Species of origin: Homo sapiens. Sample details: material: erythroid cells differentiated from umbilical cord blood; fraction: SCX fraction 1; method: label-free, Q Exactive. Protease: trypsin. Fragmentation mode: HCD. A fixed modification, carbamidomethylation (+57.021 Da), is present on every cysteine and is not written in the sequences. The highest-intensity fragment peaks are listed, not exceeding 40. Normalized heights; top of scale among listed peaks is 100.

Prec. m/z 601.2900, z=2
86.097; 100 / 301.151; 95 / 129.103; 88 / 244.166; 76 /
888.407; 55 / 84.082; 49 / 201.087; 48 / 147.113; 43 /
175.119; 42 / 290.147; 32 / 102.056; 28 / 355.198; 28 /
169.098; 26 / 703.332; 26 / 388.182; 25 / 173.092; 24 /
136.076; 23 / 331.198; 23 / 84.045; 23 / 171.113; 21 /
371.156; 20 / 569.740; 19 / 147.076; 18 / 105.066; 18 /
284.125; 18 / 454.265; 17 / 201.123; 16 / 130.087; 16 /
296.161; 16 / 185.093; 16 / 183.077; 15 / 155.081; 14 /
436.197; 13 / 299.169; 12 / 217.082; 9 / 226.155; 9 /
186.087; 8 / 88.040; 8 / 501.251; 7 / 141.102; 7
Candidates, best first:
- EALGQNEESPK - 99%
Chemical formula: C49H80N14O21 | Monoisotopic mass: 1200.5622 Da | Precursor mass error: +2.7 ppm | Matched intensity: 63% | Bond coverage: 6 of 10 | From protein: tRNA endonuclease ANKZF1 (ANKZF1, Q9H8Y5) | Location: 390-400 | Precursor neutral mass: 1200.565 Da | Stretches of unproven order: E1-A2, G4-Q5, N6-E8
Annotated peaks: imm. L/I at 86.10, y1-H2O at 129.10, y2 at 244.17, y8 at 888.41, imm. K-NH3 at 84.08, b2 at 201.09, y1 at 147.11, a1 at 102.06, y6 at 703.33, a2 at 173.09, y3 at 331.20, imm. E-H2O at 84.05, int LG at 171.11, y1-NH3 at 130.09, b3-H2O at 296.16, int SP at 185.09, b2-H2O at 183.08, y8-NH3++ at 436.20, int LGQ at 299.17, int ES at 217.08, y2-H2O at 226.16, int GQ at 186.09, y9++ at 501.25